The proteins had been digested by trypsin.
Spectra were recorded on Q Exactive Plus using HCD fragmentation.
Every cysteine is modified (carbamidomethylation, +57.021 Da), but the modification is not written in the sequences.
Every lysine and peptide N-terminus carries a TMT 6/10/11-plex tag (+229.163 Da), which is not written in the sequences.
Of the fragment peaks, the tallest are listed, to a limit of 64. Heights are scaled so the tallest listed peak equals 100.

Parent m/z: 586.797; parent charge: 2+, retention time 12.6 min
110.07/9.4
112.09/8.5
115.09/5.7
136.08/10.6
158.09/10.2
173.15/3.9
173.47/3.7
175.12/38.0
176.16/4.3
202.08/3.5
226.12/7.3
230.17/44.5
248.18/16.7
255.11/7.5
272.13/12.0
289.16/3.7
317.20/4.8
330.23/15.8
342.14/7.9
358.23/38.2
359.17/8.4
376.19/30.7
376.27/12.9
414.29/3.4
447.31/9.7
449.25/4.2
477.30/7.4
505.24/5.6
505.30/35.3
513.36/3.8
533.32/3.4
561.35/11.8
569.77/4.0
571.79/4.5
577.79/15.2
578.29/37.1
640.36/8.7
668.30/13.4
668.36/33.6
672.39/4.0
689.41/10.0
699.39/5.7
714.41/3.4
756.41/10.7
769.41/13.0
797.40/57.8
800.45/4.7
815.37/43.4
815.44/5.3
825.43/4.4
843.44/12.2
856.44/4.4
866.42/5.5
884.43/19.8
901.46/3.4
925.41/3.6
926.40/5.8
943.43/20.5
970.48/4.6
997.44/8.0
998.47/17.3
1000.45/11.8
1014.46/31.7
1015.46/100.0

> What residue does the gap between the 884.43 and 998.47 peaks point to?
The gap amounts to 114.04; the matching residue is asparagine (N) at residue mass 114.04.

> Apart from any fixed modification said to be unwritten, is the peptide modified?
Negative.

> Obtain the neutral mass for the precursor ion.
Applying (m/z − 1.00728) × 2 yields 1171.579 Da.

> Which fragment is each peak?
175.12	y1 +R
289.16	y2 +N
376.19	y3 +S
505.24	y4 +E
668.30	y5 +Y
815.37	y6 +F
358.23	b1 +Q
505.30	b2 +F
668.36	b3 +Y
797.40	b4 +E
884.43	b5 +S
998.47	b6 +N
158.09	y1-NH3
272.13	y2-NH3
359.17	y3-NH3
866.42	b5-H2O
330.23	a1
477.30	a2
640.36	a3
769.41	a4
856.44	a5
970.48	a6
577.79	precursor-H2O 2+
578.29	precursor-NH3 2+
202.08	int(SN)
112.09	immonium R-NH3
136.08	immonium Y
230.17	tag ion

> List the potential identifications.
QFYESNR (confidence 99%)
Probable second peptide in the scan: SPGDIGSPQQNAK (3+, m/z 586.32): y1 376.27, y2 447.31, y3 561.35, y4 689.41, b5 699.39, b6 756.41, b7 843.44